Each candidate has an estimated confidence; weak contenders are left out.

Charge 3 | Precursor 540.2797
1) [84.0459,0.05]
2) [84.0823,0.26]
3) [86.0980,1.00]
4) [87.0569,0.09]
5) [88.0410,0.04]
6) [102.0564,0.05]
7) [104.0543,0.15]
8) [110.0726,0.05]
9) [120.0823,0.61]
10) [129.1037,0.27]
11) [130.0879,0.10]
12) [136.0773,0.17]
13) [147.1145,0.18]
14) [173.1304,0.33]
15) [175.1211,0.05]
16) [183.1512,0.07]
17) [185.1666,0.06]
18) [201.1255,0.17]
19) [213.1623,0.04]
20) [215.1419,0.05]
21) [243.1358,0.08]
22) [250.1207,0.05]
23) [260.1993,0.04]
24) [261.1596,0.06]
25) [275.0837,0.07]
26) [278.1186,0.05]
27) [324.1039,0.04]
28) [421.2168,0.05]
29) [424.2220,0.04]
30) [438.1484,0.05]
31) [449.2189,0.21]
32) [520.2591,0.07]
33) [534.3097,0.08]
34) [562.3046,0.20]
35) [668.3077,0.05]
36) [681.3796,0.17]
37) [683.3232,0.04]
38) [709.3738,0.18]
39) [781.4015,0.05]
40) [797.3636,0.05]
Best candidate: RYEIFINYC[Carbamidomethyl]NVK (prob. 0.99)
Modifications: carbamidomethylation on C9; Formula: C74H111N19O20S; Calculated mass: 1617.7973 Da; Intensity explained: 78%
Fragment assignments: 84.0459 = E-H2O immonium, 84.0823 = K-NH3 immonium, 86.0980 = L/I immonium, 87.0569 = N immonium, 102.0564 = E immonium, 120.0823 = F immonium, 129.1037 = y1-H2O+, 130.0879 = y1-NH3+, 136.0773 = Y immonium, 147.1145 = y1+, 215.1419 = internal EI-CO, 243.1358 = internal EI, 250.1207 = internal NY-CO, 261.1596 = internal IF, 275.0837 = internal C[Carbamidomethyl]N, 278.1186 = internal NY, 324.1039 = internal YC[Carbamidomethyl], 438.1484 = internal NYC[Carbamidomethyl], 449.2189 = b3+, 520.2591 = y4+, 534.3097 = a4+, 562.3046 = b4+, 681.3796 = a5+, 683.3232 = y5+, 709.3738 = b5+, 797.3636 = y6+

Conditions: The sample is from Borreliella burgdorferi. Recorded for this sample: strain: B31; time: stationary phase; method: Q Exactive.